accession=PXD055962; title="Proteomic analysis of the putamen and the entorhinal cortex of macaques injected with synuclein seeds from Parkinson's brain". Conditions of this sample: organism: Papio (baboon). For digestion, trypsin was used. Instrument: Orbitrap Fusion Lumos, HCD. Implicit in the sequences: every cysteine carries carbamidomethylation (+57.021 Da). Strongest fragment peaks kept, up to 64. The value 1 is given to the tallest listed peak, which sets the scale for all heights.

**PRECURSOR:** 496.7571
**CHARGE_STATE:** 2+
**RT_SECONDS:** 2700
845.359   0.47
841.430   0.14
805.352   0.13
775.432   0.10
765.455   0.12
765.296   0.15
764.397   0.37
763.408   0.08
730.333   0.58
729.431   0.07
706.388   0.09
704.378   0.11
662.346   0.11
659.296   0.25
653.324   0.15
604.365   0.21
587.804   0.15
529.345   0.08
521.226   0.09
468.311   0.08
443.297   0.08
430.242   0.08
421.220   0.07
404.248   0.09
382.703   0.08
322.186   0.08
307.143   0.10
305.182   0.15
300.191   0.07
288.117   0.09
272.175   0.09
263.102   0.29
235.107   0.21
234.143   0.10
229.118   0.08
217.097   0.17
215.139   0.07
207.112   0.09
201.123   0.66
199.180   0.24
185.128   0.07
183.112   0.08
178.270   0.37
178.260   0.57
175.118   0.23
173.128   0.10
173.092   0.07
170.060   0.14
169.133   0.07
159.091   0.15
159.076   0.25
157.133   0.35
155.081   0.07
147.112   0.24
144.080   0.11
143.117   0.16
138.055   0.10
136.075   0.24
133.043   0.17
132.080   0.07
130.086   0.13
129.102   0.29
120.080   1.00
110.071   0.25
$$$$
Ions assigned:
ion	m/z
y1	147.112
y2	234.143
y3	305.182
y4	404.248
y6	604.365
y7	764.397
y7 2+	382.703
b2	229.118
y1-H2O	129.102
y1-NH3	130.086
y8-H2O 2+	430.242
a2	201.123
Imm-C(cam)	133.043
Proposed sequence: DLCSIVASK (confident)
Modified residues: only the fixed ones
Chemical formula: C41H73N11O15S
Error: -1.2 ppm
Protein match: Ribonuclease inhibitor (RNH1, A0A096N7M0)